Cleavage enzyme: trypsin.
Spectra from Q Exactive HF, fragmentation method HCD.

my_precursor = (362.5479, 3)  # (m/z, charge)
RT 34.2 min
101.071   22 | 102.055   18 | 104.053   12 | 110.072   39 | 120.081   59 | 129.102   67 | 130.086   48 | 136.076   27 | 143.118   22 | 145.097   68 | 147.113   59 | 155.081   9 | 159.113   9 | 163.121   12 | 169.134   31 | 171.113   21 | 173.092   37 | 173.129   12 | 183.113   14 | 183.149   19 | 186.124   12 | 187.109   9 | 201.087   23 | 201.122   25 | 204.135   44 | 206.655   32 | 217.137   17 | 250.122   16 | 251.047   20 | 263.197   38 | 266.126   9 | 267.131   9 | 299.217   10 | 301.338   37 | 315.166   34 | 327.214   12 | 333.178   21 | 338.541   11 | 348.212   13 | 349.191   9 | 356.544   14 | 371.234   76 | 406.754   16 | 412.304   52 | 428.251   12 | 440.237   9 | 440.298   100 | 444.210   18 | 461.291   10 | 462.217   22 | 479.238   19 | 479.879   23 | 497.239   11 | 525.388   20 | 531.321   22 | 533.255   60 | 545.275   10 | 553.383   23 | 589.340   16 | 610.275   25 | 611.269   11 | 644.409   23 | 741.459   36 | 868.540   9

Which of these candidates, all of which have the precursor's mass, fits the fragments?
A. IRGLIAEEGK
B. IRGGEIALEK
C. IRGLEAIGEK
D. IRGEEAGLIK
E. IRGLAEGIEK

A. Matches among the b and y ions: 9 for A, 2 for B, 4 for C, 2 for D and 3 for E.

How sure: near certain
Interpreted peaks:
440.298	b4
129.102	y1-H2O
533.255	y5
147.113	y1
412.304	a4
130.086	y1-NH3
204.135	y2
315.166	y3-H2O
553.383	b5
462.217	y4
333.178	y3
525.388	a5
444.210	y4-H2O
102.055	immonium E
356.544	parent-H2O(3+)
186.124	y2-H2O
327.214	b3
299.217	a3
267.131	y5(2+)
187.109	y2-NH3